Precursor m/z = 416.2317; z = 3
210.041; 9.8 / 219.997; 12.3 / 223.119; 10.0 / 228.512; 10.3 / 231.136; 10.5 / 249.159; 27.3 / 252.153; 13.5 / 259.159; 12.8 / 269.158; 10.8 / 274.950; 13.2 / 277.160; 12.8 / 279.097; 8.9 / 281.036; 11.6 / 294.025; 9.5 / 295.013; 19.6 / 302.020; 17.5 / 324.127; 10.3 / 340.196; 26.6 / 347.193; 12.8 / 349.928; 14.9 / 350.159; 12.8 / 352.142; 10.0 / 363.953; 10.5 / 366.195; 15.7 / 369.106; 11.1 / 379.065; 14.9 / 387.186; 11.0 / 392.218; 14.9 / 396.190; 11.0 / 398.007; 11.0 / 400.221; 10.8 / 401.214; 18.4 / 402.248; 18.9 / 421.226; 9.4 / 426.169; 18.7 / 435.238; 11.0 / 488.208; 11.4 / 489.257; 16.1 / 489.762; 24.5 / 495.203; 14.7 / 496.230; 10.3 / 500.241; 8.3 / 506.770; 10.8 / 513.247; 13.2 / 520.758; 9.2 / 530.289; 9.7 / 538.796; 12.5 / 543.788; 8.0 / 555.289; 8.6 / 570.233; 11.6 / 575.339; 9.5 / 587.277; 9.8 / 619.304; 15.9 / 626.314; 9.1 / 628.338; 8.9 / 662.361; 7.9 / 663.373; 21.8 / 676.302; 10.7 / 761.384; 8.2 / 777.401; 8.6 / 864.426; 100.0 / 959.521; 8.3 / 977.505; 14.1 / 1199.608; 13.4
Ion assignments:
mz,ion
662.361,y5
777.401,y6
864.426,y7
977.505,y8
489.257,y8(2+)
538.796,y9(2+)
530.289,y9-NH3(2+)
Call: AVVISDERVMK 98%
Modifications: none; Intensity explained: 19%; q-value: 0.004; Source protein: Lon protease homolog, mitochondrial (PIM1, P36775); Order not fixed by the main ion series: A1-V2, E7-K11

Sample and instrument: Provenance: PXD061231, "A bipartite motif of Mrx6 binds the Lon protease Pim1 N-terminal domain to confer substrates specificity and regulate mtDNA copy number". The sample material stems from Saccharomyces cerevisiae. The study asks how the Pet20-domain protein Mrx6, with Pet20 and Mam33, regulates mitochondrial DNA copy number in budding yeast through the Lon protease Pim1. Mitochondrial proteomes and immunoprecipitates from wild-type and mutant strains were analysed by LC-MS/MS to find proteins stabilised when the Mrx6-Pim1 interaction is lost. Isolated mitochondria solubilised in urea/thiourea, reduced, alkylated, trypsin digested (or on-bead digestion after immunoprecipitation), C18 stage-tip desalting; nano-LC C18 90 min gradient on Impact II Q-TOF, data-dependent top-18 MS/MS. Digestion enzyme: trypsin. MS used: impact II. The software merged each recognised isotope cluster into one peak at charge 1.